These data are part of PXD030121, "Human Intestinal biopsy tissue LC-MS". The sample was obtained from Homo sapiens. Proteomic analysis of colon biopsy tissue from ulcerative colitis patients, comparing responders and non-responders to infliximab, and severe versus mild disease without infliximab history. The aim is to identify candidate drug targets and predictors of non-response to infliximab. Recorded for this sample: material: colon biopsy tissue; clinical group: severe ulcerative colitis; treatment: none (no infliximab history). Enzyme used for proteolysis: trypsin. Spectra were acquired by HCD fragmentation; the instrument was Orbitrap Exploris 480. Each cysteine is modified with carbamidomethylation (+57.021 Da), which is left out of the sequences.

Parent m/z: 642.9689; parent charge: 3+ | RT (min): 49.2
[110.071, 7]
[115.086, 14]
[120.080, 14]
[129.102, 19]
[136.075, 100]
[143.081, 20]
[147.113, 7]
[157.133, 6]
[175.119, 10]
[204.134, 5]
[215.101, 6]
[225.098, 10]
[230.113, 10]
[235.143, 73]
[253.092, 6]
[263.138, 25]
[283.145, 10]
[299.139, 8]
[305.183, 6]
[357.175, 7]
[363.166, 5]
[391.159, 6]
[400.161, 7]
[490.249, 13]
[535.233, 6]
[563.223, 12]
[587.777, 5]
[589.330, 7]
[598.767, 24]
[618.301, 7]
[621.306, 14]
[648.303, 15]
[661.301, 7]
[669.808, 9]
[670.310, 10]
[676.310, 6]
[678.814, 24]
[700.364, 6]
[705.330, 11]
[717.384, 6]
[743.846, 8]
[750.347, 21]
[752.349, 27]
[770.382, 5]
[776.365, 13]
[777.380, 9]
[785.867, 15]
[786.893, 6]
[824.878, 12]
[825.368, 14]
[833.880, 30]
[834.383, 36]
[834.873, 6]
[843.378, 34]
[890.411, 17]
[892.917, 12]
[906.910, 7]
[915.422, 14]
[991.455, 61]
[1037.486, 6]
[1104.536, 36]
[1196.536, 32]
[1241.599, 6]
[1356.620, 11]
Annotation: {"147.113": "y1", "204.134": "y2", "305.183": "y3", "589.330": "y6", "717.384": "y7", "1196.536": "y11", "598.767": "y11 2+", "648.303": "y12 2+", "750.347": "y14 2+", "785.867": "y15 2+", "843.378": "y16 2+", "892.917": "y17 2+", "143.081": "b2", "357.175": "b4", "129.102": "y1-H2O", "700.364": "y7-NH3", "834.383": "y16-H2O 2+", "834.873": "y16-NH3 2+", "115.086": "a2", "391.159": "DAGF internal", "120.080": "imm F"}
Call: AAVDAGFVPNDMQVGQTGK, carrying a sodium ion in place of a proton (+21.982 Da) at an undetermined site (fairly confident)
Organism: Homo sapiens
Precursor neutral mass: 1925.885 Da